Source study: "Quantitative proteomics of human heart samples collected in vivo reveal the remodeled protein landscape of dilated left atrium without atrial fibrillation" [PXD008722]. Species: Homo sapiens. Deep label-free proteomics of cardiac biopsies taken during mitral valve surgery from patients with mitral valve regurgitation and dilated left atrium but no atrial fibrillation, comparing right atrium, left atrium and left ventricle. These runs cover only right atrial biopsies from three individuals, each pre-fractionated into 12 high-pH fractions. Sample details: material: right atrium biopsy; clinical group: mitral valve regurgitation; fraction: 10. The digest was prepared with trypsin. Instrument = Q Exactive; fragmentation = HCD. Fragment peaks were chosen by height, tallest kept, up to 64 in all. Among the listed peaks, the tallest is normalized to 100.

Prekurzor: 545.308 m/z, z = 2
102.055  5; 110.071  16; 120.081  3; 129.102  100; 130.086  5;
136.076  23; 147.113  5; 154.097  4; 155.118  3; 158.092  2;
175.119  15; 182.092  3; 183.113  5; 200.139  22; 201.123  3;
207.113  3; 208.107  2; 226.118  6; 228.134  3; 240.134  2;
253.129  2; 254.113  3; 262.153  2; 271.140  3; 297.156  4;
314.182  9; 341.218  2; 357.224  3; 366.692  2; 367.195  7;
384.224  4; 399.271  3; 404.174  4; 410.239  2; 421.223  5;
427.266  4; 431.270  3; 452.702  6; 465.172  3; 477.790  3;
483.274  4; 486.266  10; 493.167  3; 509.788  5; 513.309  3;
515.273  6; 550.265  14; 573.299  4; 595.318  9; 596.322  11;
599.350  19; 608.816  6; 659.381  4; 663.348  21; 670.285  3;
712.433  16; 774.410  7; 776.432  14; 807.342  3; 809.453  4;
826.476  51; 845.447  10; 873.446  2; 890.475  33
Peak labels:
102.055	Imm-E
158.092	y1-17
175.119	y1
183.113	b2-17
200.139	b2
297.156	b3-17
314.182	b3
341.218	internal NLI
357.224	y3-64
399.271	a4
410.239	b4-17
421.223	y3
427.266	b4
477.790	y8-64^2
486.266	y4-64
509.788	y8^2
513.309	parent-64^2
550.265	y4
599.350	y5-64
663.348	y5
712.433	y6-64
776.432	y6
826.476	y7-64
873.446	y7-17
890.475	y7
Putative peptide: AKNLIEVM(+15.99)R, 99%
Modifications: oxidation on M8; Chemical formula: C46H84N14O14S; Intensity explained: 48%; From protein: Sorting and assembly machinery component 50 homolog (SAMM50, Q9Y512); Measured neutral mass: 1088.601 Da